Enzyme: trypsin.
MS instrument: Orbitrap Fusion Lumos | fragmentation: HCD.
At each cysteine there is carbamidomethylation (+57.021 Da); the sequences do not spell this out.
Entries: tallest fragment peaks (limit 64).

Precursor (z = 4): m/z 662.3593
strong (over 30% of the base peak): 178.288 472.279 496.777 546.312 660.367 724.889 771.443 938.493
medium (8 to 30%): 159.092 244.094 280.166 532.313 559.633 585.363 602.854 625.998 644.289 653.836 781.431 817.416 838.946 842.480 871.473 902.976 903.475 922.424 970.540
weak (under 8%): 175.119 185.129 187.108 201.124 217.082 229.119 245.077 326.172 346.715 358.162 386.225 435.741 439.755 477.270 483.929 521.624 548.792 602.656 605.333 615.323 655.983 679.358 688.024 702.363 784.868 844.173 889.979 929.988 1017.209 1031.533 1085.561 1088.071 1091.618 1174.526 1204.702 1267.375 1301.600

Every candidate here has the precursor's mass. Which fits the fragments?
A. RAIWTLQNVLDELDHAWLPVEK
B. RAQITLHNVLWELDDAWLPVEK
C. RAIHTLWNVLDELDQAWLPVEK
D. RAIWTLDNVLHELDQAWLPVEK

C, that is, RAIHTLWNVLDELDQAWLPVEK. Series b and y, matched ions: 11 for A, 11 for B, 25 for C and 18 for D.

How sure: very high, 99%
Matched peaks:
| m/z | ion |
|---|---|
| 472.279 | y4 |
| 585.363 | y5 |
| 771.443 | y6 |
| 386.225 | y6^2+ |
| 842.480 | y7 |
| 970.540 | y8 |
| 1085.561 | y9 |
| 346.715 | b6^2+ |
| 439.755 | b7^2+ |
| 496.777 | b8^2+ |
| 1091.618 | b9 |
| 546.312 | b9^2+ |
| 1204.702 | b10 |
| 602.854 | b10^2+ |
| 660.367 | b11^2+ |
| 724.889 | b12^2+ |
| 781.431 | b13^2+ |
| 838.946 | b14^2+ |
| 559.633 | b14^3+ |
| 902.976 | b15^2+ |
| 938.493 | b16^2+ |
| 625.998 | b16^3+ |
| 1031.533 | b17^2+ |
| 688.024 | b17^3+ |
| 1088.071 | b18^2+ |
| 929.988 | b16-NH3^2+ |
| 185.129 | AI internal |
| 201.124 | LD-CO internal |
| 217.082 | DE-CO internal |
| 229.119 | LD internal |
| 244.094 | DQ internal |
| 245.077 | DE internal |
| 326.172 | PVE internal |
| 358.162 | LDE internal |
| 159.092 | W immonium |
| 903.475 | b15^2+ iso1 |